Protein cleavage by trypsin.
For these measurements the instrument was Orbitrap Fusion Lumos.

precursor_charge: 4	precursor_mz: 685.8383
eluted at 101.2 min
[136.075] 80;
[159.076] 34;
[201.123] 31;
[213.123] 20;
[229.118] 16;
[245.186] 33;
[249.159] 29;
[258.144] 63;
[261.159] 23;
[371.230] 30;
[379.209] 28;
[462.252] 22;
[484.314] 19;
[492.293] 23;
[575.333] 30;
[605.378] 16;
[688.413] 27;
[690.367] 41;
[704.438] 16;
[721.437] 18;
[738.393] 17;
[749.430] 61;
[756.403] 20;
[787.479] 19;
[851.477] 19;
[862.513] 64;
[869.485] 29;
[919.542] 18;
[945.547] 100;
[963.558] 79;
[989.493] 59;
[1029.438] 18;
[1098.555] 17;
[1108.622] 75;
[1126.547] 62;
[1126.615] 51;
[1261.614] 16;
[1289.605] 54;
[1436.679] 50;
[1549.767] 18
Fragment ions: 462.252 y4; 575.333 y5; 690.367 y6; 989.493 b9; 1126.547 b10; 1289.605 b11; 1436.679 b12; 1549.767 b13; 1098.555 a10; 1261.614 a11; 136.075 Imm-Y
Proposed peptide: GGDMRPYVIHYFLADDSIDISEVK
Certainty: strong, 90%
Modified residues: none
Mass error: +1.0 ppm
Explained intensity: 31%
Protein: DM10 domain-containing protein (g.18644, A0A1B6FPJ2)
Protein positions: 251-274
Measured neutral mass: 2739.324 Da
Apparently also in the isolation window: SAVLLQHITYIL [z=2] - 159.076 b2; 245.186 y2; 258.144 b3; 371.230 b4; 484.314 b5; 749.430 b7; 862.513 b8; 963.558 b9